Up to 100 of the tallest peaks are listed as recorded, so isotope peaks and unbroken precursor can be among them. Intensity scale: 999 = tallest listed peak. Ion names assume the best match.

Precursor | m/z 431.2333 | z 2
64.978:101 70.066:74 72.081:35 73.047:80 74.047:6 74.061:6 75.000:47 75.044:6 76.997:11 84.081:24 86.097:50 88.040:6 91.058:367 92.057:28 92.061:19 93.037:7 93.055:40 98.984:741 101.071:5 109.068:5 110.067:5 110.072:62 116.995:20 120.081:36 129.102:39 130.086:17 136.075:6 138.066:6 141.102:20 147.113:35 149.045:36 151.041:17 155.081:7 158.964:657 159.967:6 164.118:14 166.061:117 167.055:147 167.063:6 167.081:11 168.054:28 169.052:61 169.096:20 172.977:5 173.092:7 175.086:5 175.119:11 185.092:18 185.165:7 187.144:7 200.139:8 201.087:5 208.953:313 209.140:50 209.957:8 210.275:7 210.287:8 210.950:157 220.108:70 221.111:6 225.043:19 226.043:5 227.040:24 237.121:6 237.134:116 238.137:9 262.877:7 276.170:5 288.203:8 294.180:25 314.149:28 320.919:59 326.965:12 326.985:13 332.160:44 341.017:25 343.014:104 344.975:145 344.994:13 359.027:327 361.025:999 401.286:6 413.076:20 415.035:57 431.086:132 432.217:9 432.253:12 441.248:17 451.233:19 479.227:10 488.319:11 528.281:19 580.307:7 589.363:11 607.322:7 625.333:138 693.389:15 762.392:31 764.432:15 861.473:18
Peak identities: [(70.066, "imm(P)"), (72.081, "imm(V)"), (84.081, "imm(K-NH3)"), (110.072, "imm(H)"), (120.081, "imm(F)"), (129.102, "y1-H2O"), (130.086, "y1-NH3"), (147.113, "y1"), (209.140, "a2"), (237.134, "b2"), (238.137, "b2 iso1"), (276.170, "y2-H2O"), (294.180, "y2"), (441.248, "y3"), (528.281, "y4"), (607.322, "y5-H2O"), (625.333, "y5"), (762.392, "y6")]
Likeliest peptide: VHPSFFK
Posterior probability: 0.90
Other contenders: none
Modifications: none
Precursor mass error: -2.8 ppm
Share of listed intensity explained: 12%
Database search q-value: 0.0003
Protein match: Uncharacterized protein (NVIE_005330, A0A060HDC1)
Location: 21-27
Taxon: Nitrososphaera viennensis
Observed mass: 860.452 Da
Order taken from the database: none

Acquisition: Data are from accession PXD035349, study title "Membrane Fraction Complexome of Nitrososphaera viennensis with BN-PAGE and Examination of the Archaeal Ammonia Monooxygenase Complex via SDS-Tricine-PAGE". Sample from Nitrososphaera viennensis EN76. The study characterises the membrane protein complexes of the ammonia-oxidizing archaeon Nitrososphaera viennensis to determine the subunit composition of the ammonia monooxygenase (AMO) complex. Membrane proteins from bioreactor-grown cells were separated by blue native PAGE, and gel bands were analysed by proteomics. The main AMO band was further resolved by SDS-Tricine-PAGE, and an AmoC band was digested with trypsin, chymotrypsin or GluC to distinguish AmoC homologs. Digested with trypsin. Which instrument? Q Exactive HF. The peak lists were processed by MaxQuant, which moves fragments of known charge to their 1+ m/z.